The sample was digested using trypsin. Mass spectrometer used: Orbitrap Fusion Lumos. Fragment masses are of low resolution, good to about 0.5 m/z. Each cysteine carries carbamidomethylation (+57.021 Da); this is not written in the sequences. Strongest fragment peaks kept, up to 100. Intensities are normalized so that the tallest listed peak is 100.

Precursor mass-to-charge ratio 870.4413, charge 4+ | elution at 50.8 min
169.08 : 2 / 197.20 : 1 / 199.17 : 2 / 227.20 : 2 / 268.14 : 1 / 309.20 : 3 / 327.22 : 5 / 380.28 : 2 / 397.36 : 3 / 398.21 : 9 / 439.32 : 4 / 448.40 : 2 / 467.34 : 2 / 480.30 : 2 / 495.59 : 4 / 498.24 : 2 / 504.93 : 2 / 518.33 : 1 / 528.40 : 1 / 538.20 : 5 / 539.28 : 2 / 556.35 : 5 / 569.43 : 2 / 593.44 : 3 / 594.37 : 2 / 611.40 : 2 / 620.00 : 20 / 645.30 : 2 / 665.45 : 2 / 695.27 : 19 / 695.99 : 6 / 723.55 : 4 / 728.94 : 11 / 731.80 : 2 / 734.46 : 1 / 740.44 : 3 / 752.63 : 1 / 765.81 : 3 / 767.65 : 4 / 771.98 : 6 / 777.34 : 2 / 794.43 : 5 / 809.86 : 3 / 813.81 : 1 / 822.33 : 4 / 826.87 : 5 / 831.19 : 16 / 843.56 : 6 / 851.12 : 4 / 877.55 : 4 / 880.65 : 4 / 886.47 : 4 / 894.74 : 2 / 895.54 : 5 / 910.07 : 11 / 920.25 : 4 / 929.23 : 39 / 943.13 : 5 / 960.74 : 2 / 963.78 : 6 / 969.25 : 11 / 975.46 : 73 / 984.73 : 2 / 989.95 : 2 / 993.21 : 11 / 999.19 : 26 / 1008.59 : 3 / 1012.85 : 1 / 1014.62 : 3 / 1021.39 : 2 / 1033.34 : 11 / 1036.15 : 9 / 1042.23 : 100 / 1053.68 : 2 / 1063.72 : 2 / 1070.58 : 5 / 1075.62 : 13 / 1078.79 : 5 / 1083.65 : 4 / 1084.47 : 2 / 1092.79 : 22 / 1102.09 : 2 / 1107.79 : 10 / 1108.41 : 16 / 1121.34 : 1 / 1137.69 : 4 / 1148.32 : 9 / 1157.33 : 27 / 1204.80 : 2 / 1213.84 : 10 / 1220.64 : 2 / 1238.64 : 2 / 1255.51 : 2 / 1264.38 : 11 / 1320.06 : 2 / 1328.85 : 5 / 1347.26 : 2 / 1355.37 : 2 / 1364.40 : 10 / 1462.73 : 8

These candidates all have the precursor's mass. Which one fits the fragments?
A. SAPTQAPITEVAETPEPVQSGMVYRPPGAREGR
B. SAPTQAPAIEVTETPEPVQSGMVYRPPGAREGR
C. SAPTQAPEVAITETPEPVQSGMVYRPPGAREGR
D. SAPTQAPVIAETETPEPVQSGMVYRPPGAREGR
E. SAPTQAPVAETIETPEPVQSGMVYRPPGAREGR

Option E.

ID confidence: 0.99
Interpreted peaks:
y19(2+)	1042.23
y27(3+)	975.46
y17(2+)	929.23
y21(2+)	1157.33
y28(3+)	999.19
y20(2+)	1092.79
y17(3+)	620.00
y19(3+) or y12(2+)	695.27
y15(2+)	831.19
y30(3+)	1075.62
y23(2+)	1264.38
y20(3+)	728.94
y19-H2O(2+) or y19-NH3(2+)	1033.34
b18(2+) or y25(3+)	910.07
y25(2+)	1364.40
y22(2+)	1213.84
y31(3+)	1107.79
y24(2+)	1328.85
b6-H2O	538.20
b6	556.35
y13(2+)	723.55
b20-H2O(2+)	1008.59
y9(2+)	498.24
b11	1053.68
b6-H2O 13C	539.28